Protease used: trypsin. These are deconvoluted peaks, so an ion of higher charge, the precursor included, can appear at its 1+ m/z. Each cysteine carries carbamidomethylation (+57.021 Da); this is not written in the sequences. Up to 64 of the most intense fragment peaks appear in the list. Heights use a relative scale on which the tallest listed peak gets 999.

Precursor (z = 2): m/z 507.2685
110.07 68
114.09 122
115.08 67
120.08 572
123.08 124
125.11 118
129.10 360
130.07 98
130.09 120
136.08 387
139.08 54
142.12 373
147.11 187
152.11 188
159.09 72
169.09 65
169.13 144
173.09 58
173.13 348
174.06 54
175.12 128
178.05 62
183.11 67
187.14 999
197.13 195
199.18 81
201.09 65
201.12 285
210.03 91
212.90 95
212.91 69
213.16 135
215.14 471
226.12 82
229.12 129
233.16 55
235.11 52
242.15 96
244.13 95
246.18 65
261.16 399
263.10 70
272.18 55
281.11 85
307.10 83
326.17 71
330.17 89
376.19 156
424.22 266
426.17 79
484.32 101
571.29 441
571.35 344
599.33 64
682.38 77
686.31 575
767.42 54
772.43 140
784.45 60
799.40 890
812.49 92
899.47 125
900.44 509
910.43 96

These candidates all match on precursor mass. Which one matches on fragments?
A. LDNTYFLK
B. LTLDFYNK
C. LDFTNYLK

Choose B, LTLDFYNK.

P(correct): 0.99
Identified fragments: immonium F 120.08, y1-H2O 129.10, y1-NH3 130.09, immonium Y 136.08, y1 147.11, a2 187.14, b2-H2O 197.13, LD-CO internal 201.12, b2 215.14, LD internal 229.12, DF-CO internal 235.11, y2-NH3 244.13, y2 261.16, DF internal 263.10, TLD internal 330.17, LDF internal 376.19, y3 424.22, DFY internal 426.17, y4 571.29, y5 686.31, y6 799.40, y7 900.44